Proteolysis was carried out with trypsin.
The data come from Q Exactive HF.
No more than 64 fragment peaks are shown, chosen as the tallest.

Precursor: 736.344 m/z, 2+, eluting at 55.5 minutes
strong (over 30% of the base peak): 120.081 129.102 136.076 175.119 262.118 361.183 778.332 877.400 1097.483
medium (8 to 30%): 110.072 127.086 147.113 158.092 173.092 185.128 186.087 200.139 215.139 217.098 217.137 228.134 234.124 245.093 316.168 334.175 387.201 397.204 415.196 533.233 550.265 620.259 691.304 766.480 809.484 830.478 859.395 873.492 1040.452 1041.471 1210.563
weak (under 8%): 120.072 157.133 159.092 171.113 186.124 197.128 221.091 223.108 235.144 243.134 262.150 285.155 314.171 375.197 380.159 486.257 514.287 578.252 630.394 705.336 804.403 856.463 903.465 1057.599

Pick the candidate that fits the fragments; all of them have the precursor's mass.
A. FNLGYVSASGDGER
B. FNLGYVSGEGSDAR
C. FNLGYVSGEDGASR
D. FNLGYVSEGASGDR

(A)

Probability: 99%
Fragment matches: immonium F 120.081; immonium Y 136.076; y1-NH3 158.092; int. LG 171.113; y1 175.119; int. NL-CO 200.139; int. GY 221.091; int. NL 228.134; a2 234.124; b2-NH3 245.093; b2 262.118; int. NLG 285.155; int. LGY 334.175; y3 361.183; b3 375.197; b4-NH3 415.196; y5 533.233; b5-NH3 578.252; y6 620.259; y7 691.304; y8 778.332; y9-H2O 859.395; y9 877.400; y10 1040.452; y11 1097.483; y12 1210.563